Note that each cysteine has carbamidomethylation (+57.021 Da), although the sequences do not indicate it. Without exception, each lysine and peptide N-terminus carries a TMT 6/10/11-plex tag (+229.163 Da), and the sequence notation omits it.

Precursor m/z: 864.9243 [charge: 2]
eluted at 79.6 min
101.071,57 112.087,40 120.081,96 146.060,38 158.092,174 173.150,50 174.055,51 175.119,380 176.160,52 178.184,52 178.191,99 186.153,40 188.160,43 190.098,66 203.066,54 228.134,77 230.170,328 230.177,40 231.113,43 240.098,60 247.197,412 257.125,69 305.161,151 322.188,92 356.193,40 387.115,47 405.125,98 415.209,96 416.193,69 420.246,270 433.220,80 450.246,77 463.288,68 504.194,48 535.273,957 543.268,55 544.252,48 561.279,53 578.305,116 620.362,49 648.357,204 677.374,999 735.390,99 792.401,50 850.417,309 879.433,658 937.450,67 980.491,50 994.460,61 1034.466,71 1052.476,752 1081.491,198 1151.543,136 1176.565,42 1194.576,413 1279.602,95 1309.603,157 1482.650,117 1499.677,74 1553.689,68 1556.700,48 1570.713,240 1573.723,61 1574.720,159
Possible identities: {"W[Trp->Kynurenin]DISDSDVQQFR": "90%"}
Modifications: oxidation to kynurenine on W1
Error: +1.3 ppm
Explained intensity: 77%
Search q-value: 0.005
Taxon: Homo sapiens
Neutral mass: 1727.834 Da
Peak identities: 101.07 (imm Q) | 112.09 (imm R-NH3) | 120.08 (imm F) | 158.09 (y1-NH3) | 175.12 (y1) | 203.07 (internal SD) | 228.13 (internal VQ) | 230.17 (whole tag) | 257.13 (internal QQ) | 305.16 (y2-NH3) | 322.19 (y2) | 356.19 (internal VQQ) | 405.13 (internal SDSD) | 420.25 (b1) | 433.22 (y3-NH3) | 450.25 (y3) | 535.27 (b2) | 561.28 (y4-NH3) | 578.31 (y4) | 620.36 (a3) | 648.36 (b3) | 677.37 (y5) | 735.39 (b4) | 792.40 (y6) | 850.42 (b5) | 879.43 (y7) | 937.45 (b6) | 994.46 (y8) | 1034.47 (b7-H2O) | 1052.48 (b7) | 1081.49 (y9) | 1151.54 (b8) | 1176.57 (y10-H2O) | 1194.58 (y10) | 1279.60 (b9) | 1309.60 (y11)

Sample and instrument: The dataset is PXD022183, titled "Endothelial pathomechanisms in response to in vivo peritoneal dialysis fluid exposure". Organism of origin: Homo sapiens. The proteins underwent trypsin digestion. Fragmentation: HCD; instrument: Q Exactive.